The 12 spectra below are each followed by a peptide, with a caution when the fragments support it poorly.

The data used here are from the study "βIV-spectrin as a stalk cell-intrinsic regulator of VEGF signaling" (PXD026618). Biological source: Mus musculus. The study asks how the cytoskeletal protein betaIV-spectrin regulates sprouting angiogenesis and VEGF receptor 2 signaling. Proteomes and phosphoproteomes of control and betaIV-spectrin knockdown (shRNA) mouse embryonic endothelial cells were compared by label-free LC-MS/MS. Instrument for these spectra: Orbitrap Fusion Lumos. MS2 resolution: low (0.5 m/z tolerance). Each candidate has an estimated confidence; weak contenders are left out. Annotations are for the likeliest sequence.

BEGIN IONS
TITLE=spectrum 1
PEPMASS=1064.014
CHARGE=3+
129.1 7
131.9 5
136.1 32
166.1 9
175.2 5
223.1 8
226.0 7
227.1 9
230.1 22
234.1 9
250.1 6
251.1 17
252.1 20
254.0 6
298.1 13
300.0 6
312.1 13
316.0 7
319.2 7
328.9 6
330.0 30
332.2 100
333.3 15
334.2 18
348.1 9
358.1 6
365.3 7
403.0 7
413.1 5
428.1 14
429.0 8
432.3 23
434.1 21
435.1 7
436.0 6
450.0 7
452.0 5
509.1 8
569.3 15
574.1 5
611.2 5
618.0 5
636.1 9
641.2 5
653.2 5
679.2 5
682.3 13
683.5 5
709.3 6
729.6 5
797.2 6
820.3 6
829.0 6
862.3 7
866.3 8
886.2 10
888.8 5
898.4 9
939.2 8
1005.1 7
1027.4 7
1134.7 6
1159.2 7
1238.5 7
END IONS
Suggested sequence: unassigned

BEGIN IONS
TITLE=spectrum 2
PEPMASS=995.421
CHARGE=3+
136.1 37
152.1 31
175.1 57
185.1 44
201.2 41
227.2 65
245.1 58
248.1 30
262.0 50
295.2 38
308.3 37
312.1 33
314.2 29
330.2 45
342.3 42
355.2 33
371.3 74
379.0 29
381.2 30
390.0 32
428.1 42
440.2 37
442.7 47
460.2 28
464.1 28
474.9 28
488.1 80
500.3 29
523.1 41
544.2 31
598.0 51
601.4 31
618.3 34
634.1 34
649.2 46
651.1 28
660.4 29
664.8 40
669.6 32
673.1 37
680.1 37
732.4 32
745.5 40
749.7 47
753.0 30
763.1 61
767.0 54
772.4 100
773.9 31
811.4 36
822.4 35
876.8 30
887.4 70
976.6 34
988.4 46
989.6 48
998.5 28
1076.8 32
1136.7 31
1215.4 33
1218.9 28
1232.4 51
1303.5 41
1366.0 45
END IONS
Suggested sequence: no confident match

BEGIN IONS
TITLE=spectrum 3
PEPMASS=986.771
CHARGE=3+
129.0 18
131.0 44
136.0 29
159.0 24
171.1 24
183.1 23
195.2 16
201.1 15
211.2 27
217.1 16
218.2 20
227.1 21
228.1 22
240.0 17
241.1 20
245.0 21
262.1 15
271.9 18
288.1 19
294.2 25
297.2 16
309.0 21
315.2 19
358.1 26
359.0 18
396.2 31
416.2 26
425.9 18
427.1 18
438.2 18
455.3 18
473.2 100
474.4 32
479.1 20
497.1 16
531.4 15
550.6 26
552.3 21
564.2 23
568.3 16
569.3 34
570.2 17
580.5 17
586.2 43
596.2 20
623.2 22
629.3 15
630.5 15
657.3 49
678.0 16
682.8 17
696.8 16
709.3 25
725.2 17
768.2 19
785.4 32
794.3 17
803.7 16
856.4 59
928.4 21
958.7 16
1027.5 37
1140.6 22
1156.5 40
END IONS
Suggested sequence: no peptide assigned

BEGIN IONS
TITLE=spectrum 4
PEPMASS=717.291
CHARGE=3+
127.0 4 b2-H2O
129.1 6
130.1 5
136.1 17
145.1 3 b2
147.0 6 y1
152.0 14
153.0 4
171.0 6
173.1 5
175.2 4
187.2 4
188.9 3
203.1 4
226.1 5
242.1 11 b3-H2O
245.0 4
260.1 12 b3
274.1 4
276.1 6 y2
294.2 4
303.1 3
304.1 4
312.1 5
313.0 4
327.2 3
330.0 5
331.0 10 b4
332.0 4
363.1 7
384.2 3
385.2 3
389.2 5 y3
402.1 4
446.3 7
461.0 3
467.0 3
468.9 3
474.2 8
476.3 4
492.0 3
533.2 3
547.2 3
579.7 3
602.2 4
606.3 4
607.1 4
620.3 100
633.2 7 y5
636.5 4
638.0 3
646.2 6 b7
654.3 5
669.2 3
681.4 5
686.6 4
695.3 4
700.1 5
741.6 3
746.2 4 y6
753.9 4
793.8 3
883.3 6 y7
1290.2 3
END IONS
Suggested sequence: GSDAVSETS[Phospho]SVS[Phospho]HIEDLEK, very weak; else GSDAVSETSS[Phospho]VS[Phospho]HIEDLEK, very weak; else GSDAVSETS[Phospho]S[Phospho]VSHIEDLEK, very weak; else GSDAVS[Phospho]ETSSVS[Phospho]HIEDLEK, very weak
The site of the modification is ambiguous.

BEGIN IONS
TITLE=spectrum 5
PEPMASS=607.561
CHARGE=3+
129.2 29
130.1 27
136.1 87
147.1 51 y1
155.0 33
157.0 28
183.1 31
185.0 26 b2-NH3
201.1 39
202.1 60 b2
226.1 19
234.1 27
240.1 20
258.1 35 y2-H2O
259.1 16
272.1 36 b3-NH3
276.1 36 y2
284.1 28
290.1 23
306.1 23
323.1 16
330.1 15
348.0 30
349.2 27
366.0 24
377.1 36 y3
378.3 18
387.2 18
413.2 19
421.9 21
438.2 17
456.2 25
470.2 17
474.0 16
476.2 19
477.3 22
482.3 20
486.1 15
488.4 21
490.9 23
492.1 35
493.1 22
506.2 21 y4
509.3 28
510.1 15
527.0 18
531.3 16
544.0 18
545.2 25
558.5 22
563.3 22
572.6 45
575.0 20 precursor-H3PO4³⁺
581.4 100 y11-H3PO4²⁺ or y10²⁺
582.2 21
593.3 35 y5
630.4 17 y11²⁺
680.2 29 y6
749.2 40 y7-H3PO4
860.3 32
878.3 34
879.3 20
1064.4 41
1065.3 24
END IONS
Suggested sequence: SNSSDAPGEES[Phospho]SSETEK, strong; else SNSSDAPGEESS[Phospho]SETEK, very weak
The site of the modification is ambiguous.
Molecular formula: C66H106N19O39P
Share of listed intensity explained: 30%

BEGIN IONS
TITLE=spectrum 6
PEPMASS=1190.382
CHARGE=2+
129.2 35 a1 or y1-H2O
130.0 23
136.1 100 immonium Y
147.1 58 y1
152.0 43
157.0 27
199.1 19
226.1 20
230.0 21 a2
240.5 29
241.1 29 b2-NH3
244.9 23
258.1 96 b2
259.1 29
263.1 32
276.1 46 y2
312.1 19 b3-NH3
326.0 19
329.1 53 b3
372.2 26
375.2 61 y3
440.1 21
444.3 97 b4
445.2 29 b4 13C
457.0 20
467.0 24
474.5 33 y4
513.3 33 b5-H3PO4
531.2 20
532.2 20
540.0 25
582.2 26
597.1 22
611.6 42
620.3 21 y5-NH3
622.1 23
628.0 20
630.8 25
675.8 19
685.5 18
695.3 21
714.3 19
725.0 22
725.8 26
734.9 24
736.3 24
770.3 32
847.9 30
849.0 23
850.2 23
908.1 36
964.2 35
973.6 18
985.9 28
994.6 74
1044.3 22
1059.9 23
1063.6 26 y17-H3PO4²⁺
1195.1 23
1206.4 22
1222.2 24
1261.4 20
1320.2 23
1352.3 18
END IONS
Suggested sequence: RTADS[Phospho]S[Phospho]S[Phospho]S[Phospho]EDEEEYVVEK, weak; else RTADS[Phospho]S[Phospho]S[Phospho]SEDEEEY[Phospho]VVEK, very weak; else RTADSS[Phospho]S[Phospho]S[Phospho]EDEEEY[Phospho]VVEK, very weak; else RTADS[Phospho]S[Phospho]SS[Phospho]EDEEEY[Phospho]VVEK, very weak
The site of the modification is ambiguous.

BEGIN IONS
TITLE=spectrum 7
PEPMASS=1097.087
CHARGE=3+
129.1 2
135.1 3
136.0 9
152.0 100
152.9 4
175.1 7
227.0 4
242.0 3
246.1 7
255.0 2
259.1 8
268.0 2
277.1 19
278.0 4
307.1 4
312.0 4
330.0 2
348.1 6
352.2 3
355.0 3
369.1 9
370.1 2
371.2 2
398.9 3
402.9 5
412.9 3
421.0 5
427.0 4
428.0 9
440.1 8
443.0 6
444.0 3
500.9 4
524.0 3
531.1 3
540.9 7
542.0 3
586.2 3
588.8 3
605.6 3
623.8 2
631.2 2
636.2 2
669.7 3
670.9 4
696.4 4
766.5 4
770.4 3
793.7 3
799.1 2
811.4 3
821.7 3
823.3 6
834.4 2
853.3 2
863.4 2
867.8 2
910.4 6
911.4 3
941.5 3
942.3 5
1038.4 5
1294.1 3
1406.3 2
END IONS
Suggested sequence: unassigned

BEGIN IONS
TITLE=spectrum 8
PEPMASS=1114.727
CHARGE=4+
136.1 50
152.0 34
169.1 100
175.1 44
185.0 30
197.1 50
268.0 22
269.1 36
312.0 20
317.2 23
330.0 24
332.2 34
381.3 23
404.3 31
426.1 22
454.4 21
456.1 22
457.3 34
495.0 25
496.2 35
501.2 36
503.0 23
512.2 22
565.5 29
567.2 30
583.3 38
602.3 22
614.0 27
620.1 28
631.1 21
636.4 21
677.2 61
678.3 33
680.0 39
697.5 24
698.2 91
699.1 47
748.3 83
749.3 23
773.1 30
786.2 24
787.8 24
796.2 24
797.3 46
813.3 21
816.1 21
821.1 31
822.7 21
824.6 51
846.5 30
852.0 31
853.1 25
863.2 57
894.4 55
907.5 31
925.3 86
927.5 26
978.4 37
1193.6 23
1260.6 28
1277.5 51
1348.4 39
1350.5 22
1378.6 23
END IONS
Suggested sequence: no peptide assigned

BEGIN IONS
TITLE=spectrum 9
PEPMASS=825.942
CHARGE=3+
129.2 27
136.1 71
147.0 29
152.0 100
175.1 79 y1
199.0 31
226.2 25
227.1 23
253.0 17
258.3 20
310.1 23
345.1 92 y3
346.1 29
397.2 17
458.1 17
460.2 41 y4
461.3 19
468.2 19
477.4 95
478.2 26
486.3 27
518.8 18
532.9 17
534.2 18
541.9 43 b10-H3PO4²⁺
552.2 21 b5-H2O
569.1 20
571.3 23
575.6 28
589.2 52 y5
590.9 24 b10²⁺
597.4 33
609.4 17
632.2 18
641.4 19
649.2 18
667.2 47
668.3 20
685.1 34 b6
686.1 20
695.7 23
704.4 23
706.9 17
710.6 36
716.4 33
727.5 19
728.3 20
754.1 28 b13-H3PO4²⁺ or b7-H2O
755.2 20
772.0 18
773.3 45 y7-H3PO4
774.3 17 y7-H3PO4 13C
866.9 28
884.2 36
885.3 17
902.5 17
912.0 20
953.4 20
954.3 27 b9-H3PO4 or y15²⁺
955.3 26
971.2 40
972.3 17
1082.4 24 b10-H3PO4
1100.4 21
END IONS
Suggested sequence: EDSTHDSLS[Phospho]QES[Phospho]ES[Phospho]DEDGIR, moderate; else EDSTHDS[Phospho]LSQES[Phospho]ES[Phospho]DEDGIR, very weak; else EDS[Phospho]THDSLSQES[Phospho]ES[Phospho]DEDGIR, very weak
The site of the modification is ambiguous.

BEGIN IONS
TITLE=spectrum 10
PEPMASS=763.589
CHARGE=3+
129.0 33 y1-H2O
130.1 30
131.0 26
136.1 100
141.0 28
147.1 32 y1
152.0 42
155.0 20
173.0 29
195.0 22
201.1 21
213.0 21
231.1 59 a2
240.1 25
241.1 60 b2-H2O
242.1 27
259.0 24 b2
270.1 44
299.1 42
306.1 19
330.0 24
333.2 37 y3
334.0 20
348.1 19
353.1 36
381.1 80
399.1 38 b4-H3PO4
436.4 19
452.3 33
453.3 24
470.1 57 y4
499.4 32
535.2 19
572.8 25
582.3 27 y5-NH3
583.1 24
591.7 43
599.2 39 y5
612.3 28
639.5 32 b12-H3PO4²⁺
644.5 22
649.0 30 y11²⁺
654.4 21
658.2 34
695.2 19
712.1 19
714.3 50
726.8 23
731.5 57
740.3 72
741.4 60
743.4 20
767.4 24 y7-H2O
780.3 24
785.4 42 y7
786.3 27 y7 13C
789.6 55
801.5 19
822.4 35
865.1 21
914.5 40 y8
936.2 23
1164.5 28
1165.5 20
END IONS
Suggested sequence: EEGT[Phospho]VGS[Phospho]GDS[Phospho]SEEGEEHSVK, weak; else EEGT[Phospho]VGS[Phospho]GDSS[Phospho]EEGEEHSVK, very weak
The site of the modification is ambiguous.

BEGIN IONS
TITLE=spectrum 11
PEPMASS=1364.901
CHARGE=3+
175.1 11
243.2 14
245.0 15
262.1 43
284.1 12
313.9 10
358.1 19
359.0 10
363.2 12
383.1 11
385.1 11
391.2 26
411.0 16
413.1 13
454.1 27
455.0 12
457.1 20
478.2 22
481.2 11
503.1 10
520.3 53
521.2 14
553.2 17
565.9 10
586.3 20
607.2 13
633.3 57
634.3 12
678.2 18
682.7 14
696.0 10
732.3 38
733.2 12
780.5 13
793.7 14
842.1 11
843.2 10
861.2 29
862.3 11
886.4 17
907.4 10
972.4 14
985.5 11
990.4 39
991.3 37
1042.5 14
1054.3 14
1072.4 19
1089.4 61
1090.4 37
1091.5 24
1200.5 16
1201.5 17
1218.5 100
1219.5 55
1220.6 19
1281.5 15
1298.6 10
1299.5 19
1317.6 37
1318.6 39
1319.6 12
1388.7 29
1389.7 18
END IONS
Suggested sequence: unknown

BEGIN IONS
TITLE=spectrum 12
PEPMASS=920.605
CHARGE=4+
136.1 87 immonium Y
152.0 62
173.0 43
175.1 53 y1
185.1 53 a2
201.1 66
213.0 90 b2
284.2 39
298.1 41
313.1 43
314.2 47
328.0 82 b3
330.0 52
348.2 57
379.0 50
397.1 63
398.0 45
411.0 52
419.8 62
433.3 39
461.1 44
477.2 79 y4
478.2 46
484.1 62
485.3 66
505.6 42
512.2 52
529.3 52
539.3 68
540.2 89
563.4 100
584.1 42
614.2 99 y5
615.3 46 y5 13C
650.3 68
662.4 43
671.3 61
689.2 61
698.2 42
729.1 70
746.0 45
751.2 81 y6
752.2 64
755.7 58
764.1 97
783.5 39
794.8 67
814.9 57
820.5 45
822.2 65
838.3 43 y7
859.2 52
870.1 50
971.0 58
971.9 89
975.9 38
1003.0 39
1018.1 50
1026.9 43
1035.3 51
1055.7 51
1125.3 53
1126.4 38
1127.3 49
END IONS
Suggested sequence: DPDSNPYS[Phospho]LLDNTES[Phospho]DQTADTDASESHHSTNR, weak; else DPDSNPYSLLDNT[Phospho]ES[Phospho]DQTADTDASESHHSTNR, very weak; else DPDSNPY[Phospho]SLLDNTES[Phospho]DQTADTDASESHHSTNR, very weak; else DPDS[Phospho]NPYSLLDNTES[Phospho]DQTADTDASESHHSTNR, very weak
The site of the modification is ambiguous.